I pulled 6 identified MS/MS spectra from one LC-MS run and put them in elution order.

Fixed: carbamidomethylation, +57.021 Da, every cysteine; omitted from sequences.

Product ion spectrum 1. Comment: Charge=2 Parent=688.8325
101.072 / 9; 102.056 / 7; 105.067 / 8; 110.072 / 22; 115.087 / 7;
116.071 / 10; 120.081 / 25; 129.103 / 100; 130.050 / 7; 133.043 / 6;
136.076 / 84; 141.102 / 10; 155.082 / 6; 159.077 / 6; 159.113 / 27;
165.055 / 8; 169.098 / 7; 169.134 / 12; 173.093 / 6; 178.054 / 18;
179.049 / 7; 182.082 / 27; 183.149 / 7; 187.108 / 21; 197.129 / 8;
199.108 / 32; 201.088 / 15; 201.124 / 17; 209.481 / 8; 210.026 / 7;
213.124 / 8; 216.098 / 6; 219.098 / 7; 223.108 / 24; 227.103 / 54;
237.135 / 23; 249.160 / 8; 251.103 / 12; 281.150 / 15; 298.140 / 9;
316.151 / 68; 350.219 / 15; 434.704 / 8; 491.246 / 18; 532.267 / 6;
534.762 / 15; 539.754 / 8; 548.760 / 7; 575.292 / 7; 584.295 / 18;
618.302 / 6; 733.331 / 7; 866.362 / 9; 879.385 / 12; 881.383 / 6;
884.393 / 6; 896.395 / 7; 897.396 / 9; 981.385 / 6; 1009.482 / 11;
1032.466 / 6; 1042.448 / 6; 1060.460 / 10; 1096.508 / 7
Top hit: KSCGGKDYLSVY, confident
Molecular formula: C60H93N15O20S
Matched intensity: 22%
Bond coverage: 6 of 11
Annotation:
101.072 / 9 [none]; 102.056 / 7 [none]; 105.067 / 8 [none]; 110.072 / 22 [none]; 115.087 / 7 [none];
116.071 / 10 [none]; 120.081 / 25 [none]; 129.103 / 100 [none]; 130.050 / 7 [none]; 133.043 / 6 [imm(C(cam))];
136.076 / 84 [imm(Y)]; 141.102 / 10 [none]; 155.082 / 6 [none]; 159.077 / 6 [none]; 159.113 / 27 [none];
165.055 / 8 [none]; 169.098 / 7 [none]; 169.134 / 12 [none]; 173.093 / 6 [none]; 178.054 / 18 [none];
179.049 / 7 [none]; 182.082 / 27 [y1]; 183.149 / 7 [none]; 187.108 / 21 [none]; 197.129 / 8 [none];
199.108 / 32 [b2-NH3]; 201.088 / 15 [none]; 201.124 / 17 [none]; 209.481 / 8 [none]; 210.026 / 7 [none];
213.124 / 8 [none]; 216.098 / 6 [none]; 219.098 / 7 [none]; 223.108 / 24 [none]; 227.103 / 54 [none];
237.135 / 23 [none]; 249.160 / 8 [none]; 251.103 / 12 [none]; 281.150 / 15 [y2]; 298.140 / 9 [none];
316.151 / 68 [none]; 350.219 / 15 [none]; 434.704 / 8 [none]; 491.246 / 18 [none]; 532.267 / 6 [none];
534.762 / 15 [none]; 539.754 / 8 [b10-H2O 2+]; 548.760 / 7 [b10 2+]; 575.292 / 7 [none]; 584.295 / 18 [none];
618.302 / 6 [b6]; 733.331 / 7 [b7]; 866.362 / 9 [none]; 879.385 / 12 [none]; 881.383 / 6 [none];
884.393 / 6 [none]; 896.395 / 7 [b8]; 897.396 / 9 [none]; 981.385 / 6 [none]; 1009.482 / 11 [b9];
1032.466 / 6 [none]; 1042.448 / 6 [none]; 1060.460 / 10 [none]; 1096.508 / 7 [b10]

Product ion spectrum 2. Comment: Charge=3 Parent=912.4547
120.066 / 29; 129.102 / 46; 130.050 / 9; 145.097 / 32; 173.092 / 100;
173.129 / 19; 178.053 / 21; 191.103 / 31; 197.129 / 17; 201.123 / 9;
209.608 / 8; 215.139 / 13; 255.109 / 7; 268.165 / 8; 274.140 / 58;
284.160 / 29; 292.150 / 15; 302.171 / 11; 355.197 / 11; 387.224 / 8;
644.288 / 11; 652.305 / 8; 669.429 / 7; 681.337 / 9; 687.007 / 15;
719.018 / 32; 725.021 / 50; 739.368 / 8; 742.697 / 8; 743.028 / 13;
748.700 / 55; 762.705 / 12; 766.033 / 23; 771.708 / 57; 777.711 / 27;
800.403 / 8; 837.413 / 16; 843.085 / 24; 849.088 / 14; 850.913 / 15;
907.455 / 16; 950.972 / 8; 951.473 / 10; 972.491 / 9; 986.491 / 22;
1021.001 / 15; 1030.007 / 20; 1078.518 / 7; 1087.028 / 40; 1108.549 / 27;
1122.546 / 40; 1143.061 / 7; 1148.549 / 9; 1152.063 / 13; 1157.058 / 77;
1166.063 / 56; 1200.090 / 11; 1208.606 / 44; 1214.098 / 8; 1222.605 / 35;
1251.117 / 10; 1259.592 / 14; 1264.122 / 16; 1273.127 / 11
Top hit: KAAESERTEAADRVGELSASNASLTAT, probable
Molecular formula: C110H187N35O46
Matched intensity: 53%
Bond coverage: 12 of 26
Annotation:
120.066 / 29 [y1]; 129.102 / 46 [none]; 130.050 / 9 [none]; 145.097 / 32 [none]; 173.092 / 100 [y2-H2O];
173.129 / 19 [int. LS-CO]; 178.053 / 21 [none]; 191.103 / 31 [y2]; 197.129 / 17 [int. LT-H2O]; 201.123 / 9 [int. LS];
209.608 / 8 [none]; 215.139 / 13 [int. LT]; 255.109 / 7 [none]; 268.165 / 8 [none]; 274.140 / 58 [y3-H2O];
284.160 / 29 [int. SLT-H2O]; 292.150 / 15 [y3]; 302.171 / 11 [int. SLT]; 355.197 / 11 [none]; 387.224 / 8 [y4-H2O];
644.288 / 11 [none]; 652.305 / 8 [none]; 669.429 / 7 [none]; 681.337 / 9 [none]; 687.007 / 15 [none];
719.018 / 32 [none]; 725.021 / 50 [none]; 739.368 / 8 [none]; 742.697 / 8 [none]; 743.028 / 13 [none];
748.700 / 55 [none]; 762.705 / 12 [none]; 766.033 / 23 [none]; 771.708 / 57 [none]; 777.711 / 27 [none];
800.403 / 8 [none]; 837.413 / 16 [none]; 843.085 / 24 [none]; 849.088 / 14 [none]; 850.913 / 15 [b16 2+];
907.455 / 16 [b17 2+]; 950.972 / 8 [b18 2+]; 951.473 / 10 [b18 2+ 13C]; 972.491 / 9 [none]; 986.491 / 22 [b19 2+];
1021.001 / 15 [b20-H2O 2+]; 1030.007 / 20 [b20 2+]; 1078.518 / 7 [b21-NH3 2+]; 1087.028 / 40 [b21 2+]; 1108.549 / 27 [none];
1122.546 / 40 [b22 2+]; 1143.061 / 7 [none]; 1148.549 / 9 [none]; 1152.063 / 13 [none]; 1157.058 / 77 [b23-H2O 2+];
1166.063 / 56 [b23 2+]; 1200.090 / 11 [none]; 1208.606 / 44 [none]; 1214.098 / 8 [b24-NH3 2+]; 1222.605 / 35 [b24 2+];
1251.117 / 10 [none]; 1259.592 / 14 [b12]; 1264.122 / 16 [b25-H2O 2+]; 1273.127 / 11 [b25 2+]

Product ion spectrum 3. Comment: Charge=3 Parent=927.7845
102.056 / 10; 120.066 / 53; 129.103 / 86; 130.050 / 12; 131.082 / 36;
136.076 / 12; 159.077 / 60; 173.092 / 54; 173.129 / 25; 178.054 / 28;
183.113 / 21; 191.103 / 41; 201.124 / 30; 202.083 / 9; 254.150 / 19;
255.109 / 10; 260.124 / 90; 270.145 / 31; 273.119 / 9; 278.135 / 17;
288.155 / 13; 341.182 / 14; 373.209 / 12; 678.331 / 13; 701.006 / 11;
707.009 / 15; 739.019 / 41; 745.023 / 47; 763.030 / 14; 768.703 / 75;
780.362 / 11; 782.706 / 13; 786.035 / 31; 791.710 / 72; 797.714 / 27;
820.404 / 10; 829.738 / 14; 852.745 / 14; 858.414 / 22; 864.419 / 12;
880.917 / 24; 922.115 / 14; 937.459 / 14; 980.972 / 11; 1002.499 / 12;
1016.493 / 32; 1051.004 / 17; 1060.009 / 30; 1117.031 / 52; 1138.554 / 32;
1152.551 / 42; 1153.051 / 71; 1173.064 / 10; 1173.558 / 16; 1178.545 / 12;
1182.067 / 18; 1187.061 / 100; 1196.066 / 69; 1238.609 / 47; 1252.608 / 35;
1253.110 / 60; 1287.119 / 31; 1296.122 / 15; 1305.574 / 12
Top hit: KAAESERMEASDRIGELSASNASLSAT, probable
Molecular formula: C111H189N35O46S
Matched intensity: 61%
Bond coverage: 12 of 26
Annotation:
102.056 / 10 [y1-H2O]; 120.066 / 53 [y1]; 129.103 / 86 [none]; 130.050 / 12 [none]; 131.082 / 36 [int. AS-CO];
136.076 / 12 [none]; 159.077 / 60 [int. AS]; 173.092 / 54 [y2-H2O]; 173.129 / 25 [int. LS-CO]; 178.054 / 28 [none];
183.113 / 21 [b2-NH3]; 191.103 / 41 [y2]; 201.124 / 30 [int. LS]; 202.083 / 9 [int. SN]; 254.150 / 19 [b3-NH3];
255.109 / 10 [int. ASN-H2O]; 260.124 / 90 [y3-H2O]; 270.145 / 31 [int. SLS-H2O]; 273.119 / 9 [int. ASN]; 278.135 / 17 [y3];
288.155 / 13 [int. SLS]; 341.182 / 14 [none]; 373.209 / 12 [y4-H2O]; 678.331 / 13 [none]; 701.006 / 11 [none];
707.009 / 15 [none]; 739.019 / 41 [none]; 745.023 / 47 [none]; 763.030 / 14 [none]; 768.703 / 75 [none];
780.362 / 11 [none]; 782.706 / 13 [none]; 786.035 / 31 [none]; 791.710 / 72 [none]; 797.714 / 27 [none];
820.404 / 10 [none]; 829.738 / 14 [none]; 852.745 / 14 [none]; 858.414 / 22 [none]; 864.419 / 12 [none];
880.917 / 24 [b16 2+]; 922.115 / 14 [precursor-NH3 3+]; 937.459 / 14 [b17 2+]; 980.972 / 11 [b18 2+]; 1002.499 / 12 [none];
1016.493 / 32 [b19 2+]; 1051.004 / 17 [b20-H2O 2+]; 1060.009 / 30 [b20 2+]; 1117.031 / 52 [b21 2+]; 1138.554 / 32 [none];
1152.551 / 42 [b22 2+]; 1153.051 / 71 [b22 2+ 13C]; 1173.064 / 10 [none]; 1173.558 / 16 [none]; 1178.545 / 12 [none];
1182.067 / 18 [none]; 1187.061 / 100 [b23-H2O 2+]; 1196.066 / 69 [b23 2+]; 1238.609 / 47 [none]; 1252.608 / 35 [b24 2+];
1253.110 / 60 [b24 2+ 13C]; 1287.119 / 31 [b25-H2O 2+]; 1296.122 / 15 [b25 2+]; 1305.574 / 12 [b12]

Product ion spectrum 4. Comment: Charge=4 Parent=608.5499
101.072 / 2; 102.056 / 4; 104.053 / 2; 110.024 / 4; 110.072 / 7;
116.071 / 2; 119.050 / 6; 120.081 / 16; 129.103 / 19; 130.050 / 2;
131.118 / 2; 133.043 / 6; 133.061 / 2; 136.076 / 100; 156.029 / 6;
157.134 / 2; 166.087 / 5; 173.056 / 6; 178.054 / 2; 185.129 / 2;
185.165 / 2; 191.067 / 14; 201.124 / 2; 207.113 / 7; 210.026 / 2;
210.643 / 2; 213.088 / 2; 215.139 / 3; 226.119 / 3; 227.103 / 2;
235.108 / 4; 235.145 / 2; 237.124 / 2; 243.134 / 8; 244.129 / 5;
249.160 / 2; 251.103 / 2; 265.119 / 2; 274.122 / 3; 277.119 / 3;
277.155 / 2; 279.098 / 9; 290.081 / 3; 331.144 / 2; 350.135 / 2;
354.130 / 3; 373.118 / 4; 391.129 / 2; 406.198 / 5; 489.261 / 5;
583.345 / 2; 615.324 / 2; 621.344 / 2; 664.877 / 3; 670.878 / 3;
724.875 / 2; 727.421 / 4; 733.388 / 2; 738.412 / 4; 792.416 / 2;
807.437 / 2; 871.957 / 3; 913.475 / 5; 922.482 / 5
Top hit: KDPFRGGKNQLVLCETYAYDG, probable
Molecular formula: C107H163N29O34S
Matched intensity: 66%
Bond coverage: 9 of 20
Annotation:
101.072 / 2 [imm(Q)]; 102.056 / 4 [imm(E)]; 104.053 / 2 [none]; 110.024 / 4 [none]; 110.072 / 7 [none];
116.071 / 2 [none]; 119.050 / 6 [none]; 120.081 / 16 [imm(F)]; 129.103 / 19 [none]; 130.050 / 2 [none];
131.118 / 2 [none]; 133.043 / 6 [imm(C(cam))]; 133.061 / 2 [none]; 136.076 / 100 [imm(Y)]; 156.029 / 6 [none];
157.134 / 2 [none]; 166.087 / 5 [none]; 173.056 / 6 [y2-H2O]; 178.054 / 2 [none]; 185.129 / 2 [none];
185.165 / 2 [none]; 191.067 / 14 [y2]; 201.124 / 2 [none]; 207.113 / 7 [int. YA-CO]; 210.026 / 2 [none];
210.643 / 2 [none]; 213.088 / 2 [int. DP]; 215.139 / 3 [none]; 226.119 / 3 [b2-H2O]; 227.103 / 2 [b2-NH3];
235.108 / 4 [int. YA]; 235.145 / 2 [none]; 237.124 / 2 [int. TY-CO]; 243.134 / 8 [none]; 244.129 / 5 [b2];
249.160 / 2 [none]; 251.103 / 2 [int. YD-CO]; 265.119 / 2 [int. TY]; 274.122 / 3 [int. LC]; 277.119 / 3 [none];
277.155 / 2 [none]; 279.098 / 9 [int. YD]; 290.081 / 3 [int. CE]; 331.144 / 2 [none]; 350.135 / 2 [int. AYD];
354.130 / 3 [y3]; 373.118 / 4 [int. CET-H2O]; 391.129 / 2 [int. CET]; 406.198 / 5 [none]; 489.261 / 5 [none];
583.345 / 2 [none]; 615.324 / 2 [b16 3+]; 621.344 / 2 [b11 2+]; 664.877 / 3 [none]; 670.878 / 3 [b12 2+];
724.875 / 2 [none]; 727.421 / 4 [b13 2+]; 733.388 / 2 [none]; 738.412 / 4 [none]; 792.416 / 2 [none];
807.437 / 2 [b14 2+]; 871.957 / 3 [b15 2+]; 913.475 / 5 [b16-H2O 2+]; 922.482 / 5 [b16 2+]

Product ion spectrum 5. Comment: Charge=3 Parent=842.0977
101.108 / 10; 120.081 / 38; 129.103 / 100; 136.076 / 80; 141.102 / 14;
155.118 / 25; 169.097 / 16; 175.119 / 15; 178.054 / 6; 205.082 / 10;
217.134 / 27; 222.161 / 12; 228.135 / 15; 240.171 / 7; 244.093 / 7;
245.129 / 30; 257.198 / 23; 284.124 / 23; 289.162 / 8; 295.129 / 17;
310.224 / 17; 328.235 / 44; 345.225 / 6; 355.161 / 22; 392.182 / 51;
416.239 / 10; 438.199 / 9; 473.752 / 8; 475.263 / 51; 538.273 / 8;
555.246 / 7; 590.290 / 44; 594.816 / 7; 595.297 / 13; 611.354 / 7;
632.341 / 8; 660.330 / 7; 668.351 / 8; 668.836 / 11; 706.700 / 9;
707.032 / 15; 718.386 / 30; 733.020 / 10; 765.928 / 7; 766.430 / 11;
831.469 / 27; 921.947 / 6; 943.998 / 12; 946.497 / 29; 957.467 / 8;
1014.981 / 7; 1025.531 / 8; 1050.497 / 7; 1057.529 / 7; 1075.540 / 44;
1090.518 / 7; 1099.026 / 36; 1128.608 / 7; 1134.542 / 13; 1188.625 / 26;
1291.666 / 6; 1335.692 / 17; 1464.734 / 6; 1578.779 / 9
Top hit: KKAPADATYNEFIEDLKDSVNR, confident
Molecular formula: C110H174N30O38
Matched intensity: 74%
Bond coverage: 18 of 21
Annotation:
101.108 / 10 [a1]; 120.081 / 38 [imm(F)]; 129.103 / 100 [b2 2+]; 136.076 / 80 [imm(Y)]; 141.102 / 14 [int. AP-CO];
155.118 / 25 [none]; 169.097 / 16 [int. AP]; 175.119 / 15 [y1]; 178.054 / 6 [none]; 205.082 / 10 [none];
217.134 / 27 [none]; 222.161 / 12 [none]; 228.135 / 15 [none]; 240.171 / 7 [b2-NH3]; 244.093 / 7 [int. NE];
245.129 / 30 [none]; 257.198 / 23 [b2]; 284.124 / 23 [int. PAD]; 289.162 / 8 [y2]; 295.129 / 17 [none];
310.224 / 17 [b3-H2O]; 328.235 / 44 [b3]; 345.225 / 6 [none]; 355.161 / 22 [int. APAD]; 392.182 / 51 [none];
416.239 / 10 [y7 2+]; 438.199 / 9 [none]; 473.752 / 8 [b9 2+]; 475.263 / 51 [y4]; 538.273 / 8 [y9 2+];
555.246 / 7 [none]; 590.290 / 44 [y5]; 594.816 / 7 [y10 2+]; 595.297 / 13 [b11 2+]; 611.354 / 7 [b6];
632.341 / 8 [none]; 660.330 / 7 [none]; 668.351 / 8 [y11 2+]; 668.836 / 11 [b12 2+]; 706.700 / 9 [none];
707.032 / 15 [none]; 718.386 / 30 [y6]; 733.020 / 10 [y19 3+]; 765.928 / 7 [none]; 766.430 / 11 [none];
831.469 / 27 [y7]; 921.947 / 6 [y15 2+]; 943.998 / 12 [none]; 946.497 / 29 [b9]; 957.467 / 8 [y16 2+];
1014.981 / 7 [y17 2+]; 1025.531 / 8 [none]; 1050.497 / 7 [y18 2+]; 1057.529 / 7 [y9-H2O]; 1075.540 / 44 [y9];
1090.518 / 7 [y19-NH3 2+]; 1099.026 / 36 [y19 2+]; 1128.608 / 7 [none]; 1134.542 / 13 [y20 2+]; 1188.625 / 26 [y10];
1291.666 / 6 [none]; 1335.692 / 17 [y11]; 1464.734 / 6 [y12]; 1578.779 / 9 [b14]

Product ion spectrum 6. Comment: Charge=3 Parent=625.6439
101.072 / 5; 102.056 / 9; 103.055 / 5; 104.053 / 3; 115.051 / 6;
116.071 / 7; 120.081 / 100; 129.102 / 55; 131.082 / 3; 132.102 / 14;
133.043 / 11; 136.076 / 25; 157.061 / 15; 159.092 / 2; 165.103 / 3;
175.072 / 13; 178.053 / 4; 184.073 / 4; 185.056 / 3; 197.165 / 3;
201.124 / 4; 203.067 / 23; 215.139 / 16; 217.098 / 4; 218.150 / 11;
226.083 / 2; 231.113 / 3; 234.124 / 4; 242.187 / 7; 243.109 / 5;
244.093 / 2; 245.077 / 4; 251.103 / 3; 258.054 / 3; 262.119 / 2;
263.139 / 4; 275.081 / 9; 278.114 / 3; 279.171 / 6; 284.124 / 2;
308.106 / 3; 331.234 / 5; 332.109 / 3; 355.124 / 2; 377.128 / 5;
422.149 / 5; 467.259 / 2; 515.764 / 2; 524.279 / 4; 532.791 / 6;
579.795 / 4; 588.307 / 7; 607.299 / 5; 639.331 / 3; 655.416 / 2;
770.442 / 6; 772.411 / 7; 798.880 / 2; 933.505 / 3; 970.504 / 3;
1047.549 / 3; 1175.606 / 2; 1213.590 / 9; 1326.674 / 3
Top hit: KIKGDLDYNQFCNFL, confident
Molecular formula: C85H127N21O25S
Matched intensity: 42%
Bond coverage: 8 of 14
Annotation:
101.072 / 5 [imm(Q)]; 102.056 / 9 [none]; 103.055 / 5 [none]; 104.053 / 3 [none]; 115.051 / 6 [none];
116.071 / 7 [none]; 120.081 / 100 [imm(F)]; 129.102 / 55 [none]; 131.082 / 3 [none]; 132.102 / 14 [y1];
133.043 / 11 [imm(C(cam))]; 136.076 / 25 [imm(Y)]; 157.061 / 15 [none]; 159.092 / 2 [none]; 165.103 / 3 [none];
175.072 / 13 [none]; 178.053 / 4 [none]; 184.073 / 4 [none]; 185.056 / 3 [none]; 197.165 / 3 [none];
201.124 / 4 [none]; 203.067 / 23 [none]; 215.139 / 16 [none]; 217.098 / 4 [none]; 218.150 / 11 [none];
226.083 / 2 [none]; 231.113 / 3 [none]; 234.124 / 4 [none]; 242.187 / 7 [b2]; 243.109 / 5 [none];
244.093 / 2 [none]; 245.077 / 4 [none]; 251.103 / 3 [none]; 258.054 / 3 [none]; 262.119 / 2 [none];
263.139 / 4 [none]; 275.081 / 9 [none]; 278.114 / 3 [none]; 279.171 / 6 [y2]; 284.124 / 2 [none];
308.106 / 3 [none]; 331.234 / 5 [none]; 332.109 / 3 [none]; 355.124 / 2 [none]; 377.128 / 5 [none];
422.149 / 5 [int. FCN]; 467.259 / 2 [b8 2+]; 515.764 / 2 [b9-NH3 2+]; 524.279 / 4 [b9 2+]; 532.791 / 6 [none];
579.795 / 4 [b10-NH3 2+]; 588.307 / 7 [b10 2+]; 607.299 / 5 [none]; 639.331 / 3 [none]; 655.416 / 2 [b6];
770.442 / 6 [b7]; 772.411 / 7 [none]; 798.880 / 2 [b13 2+]; 933.505 / 3 [b8]; 970.504 / 3 [none];
1047.549 / 3 [b9]; 1175.606 / 2 [b10]; 1213.590 / 9 [none]; 1326.674 / 3 [none]

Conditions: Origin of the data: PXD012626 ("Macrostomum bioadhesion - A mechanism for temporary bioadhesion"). Sample species: Macrostomum lignano. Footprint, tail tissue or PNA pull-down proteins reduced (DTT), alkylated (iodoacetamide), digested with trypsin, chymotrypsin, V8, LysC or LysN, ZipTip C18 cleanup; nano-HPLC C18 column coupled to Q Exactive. Sample details: strain: DV1; material: tail tissue; extract: deglycosylated. The protease used was Lys-N. Instrument: Q Exactive (fragmentation by HCD).